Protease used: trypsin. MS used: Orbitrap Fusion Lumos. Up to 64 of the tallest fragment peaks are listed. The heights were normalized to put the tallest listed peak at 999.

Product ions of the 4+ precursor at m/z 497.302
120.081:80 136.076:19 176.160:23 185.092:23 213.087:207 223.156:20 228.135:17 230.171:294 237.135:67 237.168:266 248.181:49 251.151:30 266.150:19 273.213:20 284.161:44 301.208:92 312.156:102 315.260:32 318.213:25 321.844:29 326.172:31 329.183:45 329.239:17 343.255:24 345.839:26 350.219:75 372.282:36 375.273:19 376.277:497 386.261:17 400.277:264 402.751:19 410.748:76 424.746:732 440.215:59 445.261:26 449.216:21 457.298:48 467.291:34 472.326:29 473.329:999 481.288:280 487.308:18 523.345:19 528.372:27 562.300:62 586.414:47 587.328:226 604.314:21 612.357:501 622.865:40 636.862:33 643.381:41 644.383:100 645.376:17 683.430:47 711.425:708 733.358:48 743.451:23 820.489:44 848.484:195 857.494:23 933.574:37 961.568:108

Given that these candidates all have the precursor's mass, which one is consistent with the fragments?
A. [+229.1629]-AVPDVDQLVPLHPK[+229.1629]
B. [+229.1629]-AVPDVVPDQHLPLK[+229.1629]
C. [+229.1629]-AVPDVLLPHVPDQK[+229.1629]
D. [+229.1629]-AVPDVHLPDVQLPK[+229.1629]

Chosen: D ([+229.1629]-AVPDVHLPDVQLPK[+229.1629]).

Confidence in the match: almost certain, 99%
Ion assignments:
ion	m/z
int PD-CO	185.09
int PD	213.09
int HL-CO	223.16
int VQ	228.14
tag ion	230.17
int VH	237.14
y2^2	237.17
int HL	251.15
a1	273.21
b1	301.21
int VPD	312.16
int LPD	326.17
int VHL	350.22
a2	372.28
y1	376.28
b2	400.28
b6^2	424.75
int PDVQ	440.22
int PDVH	449.22
y2	473.33
b7^2	481.29
int PDVHL	562.30
y3	586.41
b9^2	587.33
b4	612.36
b10^2	636.86
a5	683.43
b5	711.43
a6	820.49
b6	848.48
a7	933.57
b7	961.57